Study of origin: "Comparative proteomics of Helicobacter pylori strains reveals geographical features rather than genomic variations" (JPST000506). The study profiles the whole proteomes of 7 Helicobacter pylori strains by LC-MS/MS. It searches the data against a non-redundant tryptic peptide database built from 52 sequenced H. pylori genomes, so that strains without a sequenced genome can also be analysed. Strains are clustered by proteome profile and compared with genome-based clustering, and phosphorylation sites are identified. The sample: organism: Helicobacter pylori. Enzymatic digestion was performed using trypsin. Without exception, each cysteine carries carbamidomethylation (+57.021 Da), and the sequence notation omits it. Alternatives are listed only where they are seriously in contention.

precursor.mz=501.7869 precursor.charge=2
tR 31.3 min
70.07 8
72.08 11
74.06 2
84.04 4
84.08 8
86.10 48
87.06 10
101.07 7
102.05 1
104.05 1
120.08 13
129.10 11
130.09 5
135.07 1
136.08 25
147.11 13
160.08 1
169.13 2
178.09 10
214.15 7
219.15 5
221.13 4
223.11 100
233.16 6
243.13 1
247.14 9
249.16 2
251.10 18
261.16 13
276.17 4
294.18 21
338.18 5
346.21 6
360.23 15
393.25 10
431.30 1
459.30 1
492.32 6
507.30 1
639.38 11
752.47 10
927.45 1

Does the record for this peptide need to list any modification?
The answer is no.

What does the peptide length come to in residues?
The peptide is 8 residues long.

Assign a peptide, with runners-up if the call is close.
SYLFVVFK [0.99]

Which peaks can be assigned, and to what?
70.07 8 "n/a"
72.08 11 "Imm-V"
74.06 2 "n/a"
84.04 4 "n/a"
84.08 8 "Imm-K-NH3"
86.10 48 "Imm-L/I"
87.06 10 "n/a"
101.07 7 "n/a"
102.05 1 "n/a"
104.05 1 "n/a"
120.08 13 "Imm-F"
129.10 11 "y1-H2O"
130.09 5 "y1-NH3"
135.07 1 "n/a"
136.08 25 "Imm-Y"
147.11 13 "y1"
160.08 1 "n/a"
169.13 2 "n/a"
178.09 10 "n/a"
214.15 7 "n/a"
219.15 5 "internal-FV-CO"
221.13 4 "n/a"
223.11 100 "a2"
233.16 6 "internal-LF-CO"
243.13 1 "n/a"
247.14 9 "internal-FV"
249.16 2 "n/a"
251.10 18 "b2"
261.16 13 "internal-LF"
276.17 4 "y2-H2O"
294.18 21 "y2"
338.18 5 "n/a"
346.21 6 "internal-FVV"
360.23 15 "internal-LFV"
393.25 10 "y3"
431.30 1 "n/a"
459.30 1 "internal-LFVV"
492.32 6 "y4"
507.30 1 "n/a"
639.38 11 "y5"
752.47 10 "y6"
927.45 1 "n/a"

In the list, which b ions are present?
b2.

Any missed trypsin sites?
The peptide contains none.

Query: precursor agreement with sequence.
m/z calculated: 501.7866. Resulting error: +0.6 ppm.